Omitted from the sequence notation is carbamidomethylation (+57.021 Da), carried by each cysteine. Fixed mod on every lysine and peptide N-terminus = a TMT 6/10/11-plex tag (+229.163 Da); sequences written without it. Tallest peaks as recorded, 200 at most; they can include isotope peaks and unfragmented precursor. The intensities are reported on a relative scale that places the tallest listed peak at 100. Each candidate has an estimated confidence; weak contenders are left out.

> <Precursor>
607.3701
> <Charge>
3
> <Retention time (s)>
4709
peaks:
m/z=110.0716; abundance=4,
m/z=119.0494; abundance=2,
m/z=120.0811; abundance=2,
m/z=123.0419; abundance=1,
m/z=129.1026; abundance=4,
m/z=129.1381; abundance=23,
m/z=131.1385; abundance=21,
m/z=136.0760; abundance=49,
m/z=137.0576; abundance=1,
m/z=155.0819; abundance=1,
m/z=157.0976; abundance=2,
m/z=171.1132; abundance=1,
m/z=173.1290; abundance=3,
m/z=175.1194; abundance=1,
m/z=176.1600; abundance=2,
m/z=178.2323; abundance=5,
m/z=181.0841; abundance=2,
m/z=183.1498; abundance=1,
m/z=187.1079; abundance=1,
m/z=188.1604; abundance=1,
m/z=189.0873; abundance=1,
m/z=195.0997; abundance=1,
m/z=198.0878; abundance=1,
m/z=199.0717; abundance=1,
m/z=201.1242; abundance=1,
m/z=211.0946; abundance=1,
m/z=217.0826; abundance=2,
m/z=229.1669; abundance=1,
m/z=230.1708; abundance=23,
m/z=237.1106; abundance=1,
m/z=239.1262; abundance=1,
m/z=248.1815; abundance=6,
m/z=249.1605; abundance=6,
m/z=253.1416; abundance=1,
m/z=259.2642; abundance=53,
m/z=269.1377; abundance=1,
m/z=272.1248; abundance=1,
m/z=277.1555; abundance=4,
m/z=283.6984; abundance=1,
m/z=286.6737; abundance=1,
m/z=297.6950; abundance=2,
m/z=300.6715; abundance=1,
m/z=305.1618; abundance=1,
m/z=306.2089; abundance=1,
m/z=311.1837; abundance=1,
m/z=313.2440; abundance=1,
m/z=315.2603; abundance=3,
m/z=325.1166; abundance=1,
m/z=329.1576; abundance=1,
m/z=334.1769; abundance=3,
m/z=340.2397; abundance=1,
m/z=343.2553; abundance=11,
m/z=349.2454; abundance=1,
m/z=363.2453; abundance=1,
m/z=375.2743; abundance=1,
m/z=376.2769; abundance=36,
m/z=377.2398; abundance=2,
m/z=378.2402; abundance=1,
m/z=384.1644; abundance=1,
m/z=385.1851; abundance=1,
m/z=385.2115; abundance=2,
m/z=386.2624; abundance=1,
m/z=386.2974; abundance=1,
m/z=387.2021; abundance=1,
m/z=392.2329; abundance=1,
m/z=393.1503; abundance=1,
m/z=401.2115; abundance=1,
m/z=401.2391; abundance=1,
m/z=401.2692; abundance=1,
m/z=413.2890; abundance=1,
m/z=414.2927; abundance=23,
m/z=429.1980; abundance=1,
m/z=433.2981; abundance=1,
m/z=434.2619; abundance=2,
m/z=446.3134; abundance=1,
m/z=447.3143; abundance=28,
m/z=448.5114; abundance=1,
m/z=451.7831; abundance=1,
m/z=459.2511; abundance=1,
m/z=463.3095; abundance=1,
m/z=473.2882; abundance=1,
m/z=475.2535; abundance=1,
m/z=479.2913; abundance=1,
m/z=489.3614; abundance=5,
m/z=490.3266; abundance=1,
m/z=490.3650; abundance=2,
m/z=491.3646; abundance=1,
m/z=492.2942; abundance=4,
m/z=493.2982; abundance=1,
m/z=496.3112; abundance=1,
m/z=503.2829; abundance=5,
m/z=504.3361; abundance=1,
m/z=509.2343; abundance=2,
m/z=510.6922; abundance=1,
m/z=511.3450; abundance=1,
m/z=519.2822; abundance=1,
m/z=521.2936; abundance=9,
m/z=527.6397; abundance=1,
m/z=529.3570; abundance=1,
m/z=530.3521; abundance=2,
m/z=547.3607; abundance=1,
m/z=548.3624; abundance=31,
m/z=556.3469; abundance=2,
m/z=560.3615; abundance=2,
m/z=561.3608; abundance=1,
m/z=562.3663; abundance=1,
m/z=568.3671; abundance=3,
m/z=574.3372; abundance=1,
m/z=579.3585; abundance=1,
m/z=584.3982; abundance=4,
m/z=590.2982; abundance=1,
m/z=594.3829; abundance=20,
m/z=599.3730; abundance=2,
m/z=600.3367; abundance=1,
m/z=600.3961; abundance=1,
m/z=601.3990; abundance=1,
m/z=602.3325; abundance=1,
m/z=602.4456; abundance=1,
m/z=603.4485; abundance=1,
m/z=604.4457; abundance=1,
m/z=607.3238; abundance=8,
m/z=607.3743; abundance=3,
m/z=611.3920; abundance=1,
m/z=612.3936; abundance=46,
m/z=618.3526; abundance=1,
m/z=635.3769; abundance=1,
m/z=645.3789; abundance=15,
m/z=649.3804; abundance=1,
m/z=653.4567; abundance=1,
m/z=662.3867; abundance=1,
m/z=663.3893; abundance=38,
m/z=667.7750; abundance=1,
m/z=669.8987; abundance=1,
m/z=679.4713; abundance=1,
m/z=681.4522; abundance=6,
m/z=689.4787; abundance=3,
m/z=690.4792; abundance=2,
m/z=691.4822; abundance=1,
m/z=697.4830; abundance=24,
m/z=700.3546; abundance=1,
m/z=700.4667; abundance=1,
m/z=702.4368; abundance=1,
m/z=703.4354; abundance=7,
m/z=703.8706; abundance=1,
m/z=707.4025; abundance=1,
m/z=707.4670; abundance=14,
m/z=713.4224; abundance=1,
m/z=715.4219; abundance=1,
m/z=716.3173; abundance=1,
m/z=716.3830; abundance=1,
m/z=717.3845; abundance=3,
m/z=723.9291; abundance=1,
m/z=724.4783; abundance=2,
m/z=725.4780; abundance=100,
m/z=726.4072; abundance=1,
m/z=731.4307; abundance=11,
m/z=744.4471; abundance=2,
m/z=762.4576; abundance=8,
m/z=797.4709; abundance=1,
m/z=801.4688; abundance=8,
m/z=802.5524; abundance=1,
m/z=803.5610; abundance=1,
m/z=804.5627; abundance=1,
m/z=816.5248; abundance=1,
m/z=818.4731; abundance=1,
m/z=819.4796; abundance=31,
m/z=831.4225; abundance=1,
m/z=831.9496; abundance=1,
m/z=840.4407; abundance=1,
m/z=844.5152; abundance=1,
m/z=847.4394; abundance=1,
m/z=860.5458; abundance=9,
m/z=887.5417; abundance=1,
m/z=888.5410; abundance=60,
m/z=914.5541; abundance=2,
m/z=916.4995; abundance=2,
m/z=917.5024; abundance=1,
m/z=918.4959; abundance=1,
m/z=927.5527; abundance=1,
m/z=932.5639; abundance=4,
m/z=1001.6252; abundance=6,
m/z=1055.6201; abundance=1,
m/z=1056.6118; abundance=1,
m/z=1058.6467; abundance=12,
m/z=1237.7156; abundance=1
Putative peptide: IAPTIYLGVDTAK
Est. probability: 99%
PTMs: only the fixed ones; Chemical formula: C79[13C]8H144N16[15N]2O23; Calculated mass: 1819.0861 Da; Bond coverage: 12 of 12; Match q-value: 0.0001; Protein match: Petrobactin-binding protein YclQ (yclQ, P94421); Observed mass: 1819.088 Da; Order not fixed by the main ion series: none
Peak annotations: b5 = 725.4780 | b6 = 888.5410 | immonium Y = 136.0760 | b4 = 612.3936 | y4 = 663.3893 | y1 = 376.2769 | y3 = 548.3624 | y6 = 819.4796 | y2 = 447.3143 | a5 = 697.4830 | b2 = 414.2927 | cleaved tag = 230.1708 | reporter = 129.1381 | reporter = 131.1385 | b4-H2O = 594.3829 | y4-H2O = 645.3789 | b5-H2O = 707.4670 | b8 = 1058.6467 | b1 = 343.2553 | a6 = 860.5458 | y6-H2O = 801.4688 | y5 = 762.4576 | b7 = 1001.6252 | internal IY-CO = 249.1605 | internal IY = 277.1555 | internal GV-CO = 129.1026 | a4 = 584.3982 | y7 = 932.5639 | internal YLG = 334.1769 | a1 = 315.2603 | p+++ = 607.3743 | y3-H2O = 530.3521 | internal DT = 217.0826 | y5-H2O = 744.4471 | internal GV = 157.0976 | y7-H2O = 914.5541 | internal LGVD = 385.2115 | internal LG = 171.1132 | b3 = 511.3450 | a2 = 386.2974 | internal GVD = 272.1248 | internal DT-CO = 189.0873 | internal DT-H2O = 199.0717 | y6-H2O++ = 401.2391 | internal PTIY = 475.2535

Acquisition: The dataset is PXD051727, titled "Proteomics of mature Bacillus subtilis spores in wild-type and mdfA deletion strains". The analysed material came from Bacillus subtilis PY79. The sample: strain: PY79; material: mature spores; extract: high pH reversed-phase peptide fraction; fraction: 6. The protein sample was treated with trypsin for digestion. MS/MS acquired on Orbitrap Fusion.